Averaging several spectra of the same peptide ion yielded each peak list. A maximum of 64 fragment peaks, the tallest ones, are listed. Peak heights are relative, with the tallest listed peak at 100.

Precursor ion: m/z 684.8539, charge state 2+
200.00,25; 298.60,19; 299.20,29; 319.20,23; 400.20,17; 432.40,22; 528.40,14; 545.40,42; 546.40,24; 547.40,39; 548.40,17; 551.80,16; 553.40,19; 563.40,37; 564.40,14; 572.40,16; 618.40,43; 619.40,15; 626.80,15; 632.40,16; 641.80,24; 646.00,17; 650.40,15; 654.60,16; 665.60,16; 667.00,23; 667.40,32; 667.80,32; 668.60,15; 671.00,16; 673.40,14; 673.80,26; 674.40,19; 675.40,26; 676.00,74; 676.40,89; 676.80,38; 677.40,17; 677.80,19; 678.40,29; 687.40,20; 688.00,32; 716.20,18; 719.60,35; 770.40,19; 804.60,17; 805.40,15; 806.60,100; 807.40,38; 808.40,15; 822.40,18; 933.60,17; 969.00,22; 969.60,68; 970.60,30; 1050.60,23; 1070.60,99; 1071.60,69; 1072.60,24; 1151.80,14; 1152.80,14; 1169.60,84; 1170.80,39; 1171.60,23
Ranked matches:
- AQVTYSTADLTAK, probability 0.99
Share of listed intensity explained: 52%
Cleavages seen: 9 of 12
Matched peaks: b3 (299.20); y3 (319.20); b4 (400.20); y4 (432.40); b5-H2O (545.40); y5 (547.40); y5 isotope (548.40); b5 (563.40); b5 isotope (564.40); y6 (618.40); y6 isotope (619.40); b6-H2O (632.40); b6 (650.40); prec-H2O 2+ (676.00); y7 (719.60); y8 (806.60); y8 isotope (807.40); b8 (822.40); y9 (969.60); y9 isotope (970.60); b10 (1050.60); y10 (1070.60); y10 isotope (1071.60); y11 (1169.60)

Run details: Organism: Danio rerio. Precursor fragmentation: CID. Fragment masses are of low resolution, good to about 0.5 m/z.